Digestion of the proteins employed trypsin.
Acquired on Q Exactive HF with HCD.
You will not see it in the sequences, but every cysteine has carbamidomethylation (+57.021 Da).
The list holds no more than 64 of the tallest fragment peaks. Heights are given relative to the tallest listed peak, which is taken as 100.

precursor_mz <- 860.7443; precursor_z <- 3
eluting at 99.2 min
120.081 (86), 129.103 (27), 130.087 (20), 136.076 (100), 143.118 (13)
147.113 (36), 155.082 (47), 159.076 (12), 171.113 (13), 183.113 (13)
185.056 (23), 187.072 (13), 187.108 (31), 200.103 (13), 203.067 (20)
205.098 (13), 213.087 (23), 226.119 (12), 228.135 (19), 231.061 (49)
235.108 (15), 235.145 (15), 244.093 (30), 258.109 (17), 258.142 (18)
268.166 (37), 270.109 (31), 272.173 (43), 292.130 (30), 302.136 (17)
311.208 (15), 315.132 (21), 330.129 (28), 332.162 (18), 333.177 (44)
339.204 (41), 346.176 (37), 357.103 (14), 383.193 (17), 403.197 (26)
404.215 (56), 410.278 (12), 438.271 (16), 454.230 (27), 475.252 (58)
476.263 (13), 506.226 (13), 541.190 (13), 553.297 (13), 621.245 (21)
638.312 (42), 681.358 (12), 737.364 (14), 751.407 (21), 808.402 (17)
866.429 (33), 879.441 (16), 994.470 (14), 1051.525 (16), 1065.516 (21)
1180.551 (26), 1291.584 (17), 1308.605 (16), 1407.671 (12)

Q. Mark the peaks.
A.
147.113  y1 +K
333.177  y3 +GE
404.215  y4 +A
475.252  y5 +A
638.312  y6 +Y
751.407  y7 +L
866.429  y8 +D
994.470  y9 +Q
1065.516  y10 +A
1180.551  y11 +D
1308.605  y12 +Q
1407.671  y13 +V
231.061  b2 +DD
330.129  b3 +V
621.245  b6 +SGF
129.103  y1-H2O
130.087  y1-NH3
258.142  y2-H2O
1291.584  y12-NH3
203.067  a2
302.136  a3
143.118  int. GL-CO
155.082  int. PG
159.076  int. DA-CO
171.113  int. GL
187.072  int. DA
187.108  int. VS
200.103  int. AQ
205.098  int. GF
213.087  int. DP
228.135  int. VQ
235.108  int. YA
244.093  int. QD
258.109  int. AGE
268.166  int. PGL
270.109  int. DPG
292.130  int. SGF
315.132  int. QDA
339.204  int. PGLA
383.193  int. DPGL
438.271  int. PGLAV
120.081  imm(F)
136.076  imm(Y)

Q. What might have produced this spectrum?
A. DDVSGFVDPGLAVQDAQDLYAAGEK
Probability: 99%
Other possibilities: none found

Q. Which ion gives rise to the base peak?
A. m/z 136.076 is labelled imm(Y), which refers to the immonium ion of tyrosine.

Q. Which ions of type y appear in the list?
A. y1, y3, y4, y5, y6, y7, y8, y9, y10, y11, y12 and y13.

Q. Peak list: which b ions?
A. b2, b3 and b6.